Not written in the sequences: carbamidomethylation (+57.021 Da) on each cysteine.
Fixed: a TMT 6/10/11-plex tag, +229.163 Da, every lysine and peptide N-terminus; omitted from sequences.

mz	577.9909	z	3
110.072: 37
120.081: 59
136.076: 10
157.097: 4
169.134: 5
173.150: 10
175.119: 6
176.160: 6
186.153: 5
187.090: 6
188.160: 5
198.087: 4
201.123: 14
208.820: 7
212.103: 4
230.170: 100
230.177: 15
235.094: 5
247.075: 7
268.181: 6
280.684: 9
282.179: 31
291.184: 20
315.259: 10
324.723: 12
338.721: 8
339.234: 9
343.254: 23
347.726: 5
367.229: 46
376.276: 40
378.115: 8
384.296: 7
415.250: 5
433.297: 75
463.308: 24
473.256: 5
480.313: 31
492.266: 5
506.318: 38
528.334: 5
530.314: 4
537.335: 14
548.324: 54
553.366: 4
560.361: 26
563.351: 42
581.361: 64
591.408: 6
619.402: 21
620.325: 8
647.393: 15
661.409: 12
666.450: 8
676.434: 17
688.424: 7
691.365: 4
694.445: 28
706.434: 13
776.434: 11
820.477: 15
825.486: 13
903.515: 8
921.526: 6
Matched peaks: {"376.28": "y1", "433.30": "y2", "548.32": "y3", "661.41": "y4", "776.43": "y5", "367.23": "b1", "480.31": "b2", "581.36": "b3", "291.18": "b3++", "694.45": "b4", "347.73": "b4++", "825.49": "b5", "530.31": "y3-H2O", "563.35": "b3-H2O", "282.18": "b3-H2O++", "676.43": "b4-H2O", "338.72": "b4-H2O++", "339.23": "a1", "553.37": "a3", "666.45": "a4", "247.08": "internal-MD", "378.12": "internal-MMD", "110.07": "H immonium", "230.17": "whole tag"}
Leading candidate: HLTIMMDIDGK (0.99)
PTMs: only the fixed ones | Theoretical neutral mass: 1730.9465 Da | Precursor mass error: +2.5 ppm | Explained intensity: 59% | Cleavages seen: 10 of 10 | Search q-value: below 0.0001 | Neutral mass: 1730.951 Da | Residues the ladder does not order: none

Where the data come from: Sample origin: Homo sapiens. Sample conditions: run type: fraction series; material: cells; fraction: 7. Proteins were subjected to digestion with trypsin. Fragmentation by HCD; spectra measured on Q Exactive HF.